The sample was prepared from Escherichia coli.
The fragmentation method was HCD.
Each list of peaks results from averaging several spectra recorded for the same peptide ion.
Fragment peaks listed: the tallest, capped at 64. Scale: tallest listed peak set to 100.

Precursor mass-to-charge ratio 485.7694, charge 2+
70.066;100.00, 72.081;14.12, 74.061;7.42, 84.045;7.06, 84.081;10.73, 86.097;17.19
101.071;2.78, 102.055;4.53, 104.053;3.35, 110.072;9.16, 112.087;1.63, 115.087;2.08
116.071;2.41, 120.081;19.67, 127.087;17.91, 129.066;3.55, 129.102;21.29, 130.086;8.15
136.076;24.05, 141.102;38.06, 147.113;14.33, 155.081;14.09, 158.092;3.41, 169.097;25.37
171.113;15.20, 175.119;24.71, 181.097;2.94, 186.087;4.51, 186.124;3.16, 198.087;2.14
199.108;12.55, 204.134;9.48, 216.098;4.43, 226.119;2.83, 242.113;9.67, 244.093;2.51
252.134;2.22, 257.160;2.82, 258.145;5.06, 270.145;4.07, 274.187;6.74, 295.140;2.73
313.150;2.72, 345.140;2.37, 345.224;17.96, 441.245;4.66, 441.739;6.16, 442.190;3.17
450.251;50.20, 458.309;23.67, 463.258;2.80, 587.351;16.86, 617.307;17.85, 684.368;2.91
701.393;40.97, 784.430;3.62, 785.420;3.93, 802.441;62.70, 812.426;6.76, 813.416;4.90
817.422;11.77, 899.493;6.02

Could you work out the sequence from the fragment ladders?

Precursor (2+) at m/z 485.7694: neutral mass 969.524 Da.

y series, read from the C-terminus, beginning at water plus a proton (19.018):
y1 175.119: +156.101 = R
y2 274.187: +99.068 = V
y3 345.224: +71.037 = A
y4 458.309: +113.085 = L/I
y5 587.351: +129.042 = E
y6 701.393: +114.042 = N
y7 802.441: +101.048 = T
y8 899.493: +97.052 = P
From the last y ion to the whole peptide (MH+): 71.04 = A

b ions read from the N-terminal end; the starting point is a proton (1.007):
b2 169.097: +168.090 = a gap that could be A + P
b3 270.145: +101.048 = T

The spectrum is assigned to APTNELAVR, calculated mass 969.524 Da. The ladders do not distinguish L from I.

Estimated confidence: high
Peaks accounted for: 175.119 is y1, 274.187 is y2, 345.224 is y3, 458.309 is y4, 587.351 is y5, 701.393 is y6, 802.441 is y7, 899.493 is y8, 450.251 is y8++, 169.097 is b2, 270.145 is b3, 158.092 is y1-NH3, 257.160 is y2-NH3, 684.368 is y6-NH3, 784.430 is y7-H2O, 785.420 is y7-NH3, 441.245 is y8-H2O++, 441.739 is y8-NH3++, 252.134 is b3-H2O, 141.102 is a2, 171.113 is internal-AV, 181.097 is internal-PT-H2O, 198.087 is internal-TN-H2O, 199.108 is internal-PT, 216.098 is internal-TN, 244.093 is internal-NE, 295.140 is internal-PTN-H2O, 313.150 is internal-PTN, 345.140 is internal-TNE, 442.190 is internal-PTNE, 70.066 is imm. P, 72.081 is imm. V, 74.061 is imm. T, 84.045 is imm. E-H2O, 86.097 is imm. L/I, 102.055 is imm. E, 112.087 is imm. R-NH3